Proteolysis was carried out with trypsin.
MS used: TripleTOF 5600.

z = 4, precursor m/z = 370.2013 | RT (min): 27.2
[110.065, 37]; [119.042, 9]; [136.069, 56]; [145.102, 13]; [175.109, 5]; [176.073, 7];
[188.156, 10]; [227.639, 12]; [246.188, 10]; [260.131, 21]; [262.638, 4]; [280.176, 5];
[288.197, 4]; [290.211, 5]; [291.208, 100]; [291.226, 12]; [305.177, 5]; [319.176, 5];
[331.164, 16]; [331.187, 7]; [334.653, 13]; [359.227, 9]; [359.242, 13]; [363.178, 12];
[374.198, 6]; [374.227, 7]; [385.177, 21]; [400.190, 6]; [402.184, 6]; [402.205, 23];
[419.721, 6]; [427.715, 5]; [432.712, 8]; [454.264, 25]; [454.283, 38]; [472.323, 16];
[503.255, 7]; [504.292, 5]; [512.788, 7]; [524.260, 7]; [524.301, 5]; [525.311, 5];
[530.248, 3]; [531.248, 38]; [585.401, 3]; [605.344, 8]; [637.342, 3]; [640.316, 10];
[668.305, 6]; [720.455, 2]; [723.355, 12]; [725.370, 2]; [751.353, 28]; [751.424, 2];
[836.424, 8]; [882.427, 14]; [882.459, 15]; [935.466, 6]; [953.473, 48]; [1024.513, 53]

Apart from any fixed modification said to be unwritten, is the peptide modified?
Yes, the peptide bears an iTRAQ 4-plex tag on the N-terminus and an iTRAQ 4-plex tag on K11.

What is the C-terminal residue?
The residue is lysine (K).

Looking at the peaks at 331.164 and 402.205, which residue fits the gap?
The spacing comes out at 71.041. That corresponds to alanine (A), residue mass 71.037.

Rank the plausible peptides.
(+144.10)-DAAEHTLAAYK(+144.10) (very strong, 99%)

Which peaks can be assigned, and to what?
mz,ion
227.64,y2++
260.13,b1+
291.21,y1+
331.16,b2+
334.65,b5++
385.18,b6++
402.21,b3+
432.71,b7-H2O++
454.28,y2+
503.26,a4+
525.31,y3+
531.25,b4+
668.31,b5+
751.35,b6-H2O+
882.46,b7+
935.47,b8-H2O+
953.47,b8+
1024.51,b9+

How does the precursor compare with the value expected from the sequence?
Taking 370.2027 as the calculated m/z, the error equals -3.7 ppm.